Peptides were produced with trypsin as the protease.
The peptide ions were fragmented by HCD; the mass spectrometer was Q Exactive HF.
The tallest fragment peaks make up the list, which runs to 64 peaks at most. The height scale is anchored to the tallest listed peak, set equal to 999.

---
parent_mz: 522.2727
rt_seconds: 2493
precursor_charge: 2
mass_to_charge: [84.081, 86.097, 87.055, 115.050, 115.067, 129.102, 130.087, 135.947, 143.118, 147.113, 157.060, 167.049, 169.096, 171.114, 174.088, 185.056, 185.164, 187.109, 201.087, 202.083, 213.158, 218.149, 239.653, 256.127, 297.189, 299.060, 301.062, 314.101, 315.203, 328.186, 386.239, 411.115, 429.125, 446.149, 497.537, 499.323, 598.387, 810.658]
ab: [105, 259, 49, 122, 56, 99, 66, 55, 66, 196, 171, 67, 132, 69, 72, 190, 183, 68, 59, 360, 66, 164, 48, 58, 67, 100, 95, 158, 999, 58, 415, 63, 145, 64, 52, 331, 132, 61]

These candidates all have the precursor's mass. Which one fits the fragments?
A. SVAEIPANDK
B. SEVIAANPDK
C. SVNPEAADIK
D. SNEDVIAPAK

D

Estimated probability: 0.99
Annotation: 147.113 (y1+), 218.149 (y2+), 315.203 (y3+), 386.239 (y4+), 499.323 (y5+), 598.387 (y6+), 202.083 (b2+), 446.149 (b4+), 129.102 (y1-H2O+), 130.087 (y1-NH3+), 297.189 (y3-H2O+), 185.056 (b2-NH3+), 314.101 (b3-NH3+), 429.125 (b4-NH3+), 174.088 (a2+), 169.096 (AP internal), 185.164 (VI-CO internal), 213.158 (VI internal), 328.186 (DVI internal), 84.081 (imm K-NH3), 86.097 (imm L/I), 87.055 (imm N)